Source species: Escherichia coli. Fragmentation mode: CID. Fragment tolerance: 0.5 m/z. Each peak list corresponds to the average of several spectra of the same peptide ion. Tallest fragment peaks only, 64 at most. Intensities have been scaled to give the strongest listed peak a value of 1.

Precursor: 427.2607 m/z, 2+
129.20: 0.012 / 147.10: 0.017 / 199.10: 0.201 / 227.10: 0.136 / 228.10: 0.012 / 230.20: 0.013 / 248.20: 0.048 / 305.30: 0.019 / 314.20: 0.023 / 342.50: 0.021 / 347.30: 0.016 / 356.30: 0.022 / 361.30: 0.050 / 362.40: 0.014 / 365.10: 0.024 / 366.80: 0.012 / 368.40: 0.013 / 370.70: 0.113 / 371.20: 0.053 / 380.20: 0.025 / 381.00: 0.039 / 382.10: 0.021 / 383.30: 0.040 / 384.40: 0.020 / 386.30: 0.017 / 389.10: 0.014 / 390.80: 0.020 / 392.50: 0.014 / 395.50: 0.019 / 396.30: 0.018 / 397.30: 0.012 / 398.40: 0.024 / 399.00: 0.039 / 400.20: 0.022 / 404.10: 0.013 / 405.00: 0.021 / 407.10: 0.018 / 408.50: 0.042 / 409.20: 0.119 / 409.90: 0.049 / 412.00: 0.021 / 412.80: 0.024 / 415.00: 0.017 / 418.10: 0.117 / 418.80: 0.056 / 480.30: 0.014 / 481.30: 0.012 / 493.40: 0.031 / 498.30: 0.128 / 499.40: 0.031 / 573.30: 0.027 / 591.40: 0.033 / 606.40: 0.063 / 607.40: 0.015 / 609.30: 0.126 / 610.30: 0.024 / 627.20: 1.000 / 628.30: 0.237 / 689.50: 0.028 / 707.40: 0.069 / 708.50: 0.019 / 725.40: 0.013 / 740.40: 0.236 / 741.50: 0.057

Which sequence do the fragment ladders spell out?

The uncharged mass of the precursor at m/z 427.2607 (2+) is 852.507 Da.

y-ion series, C-terminus onward, starting at 19.018 (water plus a proton):
y2 248.20: +229.18 = a mass that would fit D + N, or K/Q + T
y3 361.30: +113.10 = L/I
y4 498.30: +137.00 = H
y5 627.20: +128.90 = E
y6 740.40: +113.20 = L/I
Remainder from the last y ion to MH+: 113.11 = L/I

b ions in order from the N-terminus, measured from a proton (1.007):
b2 227.10: +226.09 = a mass that would fit E + P, or L/I + L/I
b3 356.30: +129.20 = E
b4 493.40: +137.10 = H
b5 606.40: +113.00 = L/I
b6 707.40: +101.00 = T
Between the last b ion and the whole peptide (MH+ - H2O): 128.10 = K/Q

The peptide comes out as ILEHLTK, calculated mass 852.507 Da. The masses do not tell L from I or K from Q, so that choice is not read from the ladders.

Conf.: 99%
Fragment matches: {"627.20": "y5", "628.30": "y5 M+1", "740.40": "y6", "199.10": "a2", "227.10": "b2", "498.30": "y4", "609.30": "y5-18", "418.10": "parent-18^2", "370.70": "y6^2", "707.40": "b6", "606.40": "b5", "741.50": "y6 M+1", "361.30": "y3", "248.20": "y2", "493.40": "b4", "499.40": "y4 M+1", "314.20": "y5^2", "356.30": "b3", "708.50": "b6 M+1", "607.40": "b5 M+1", "362.40": "y3 M+1"}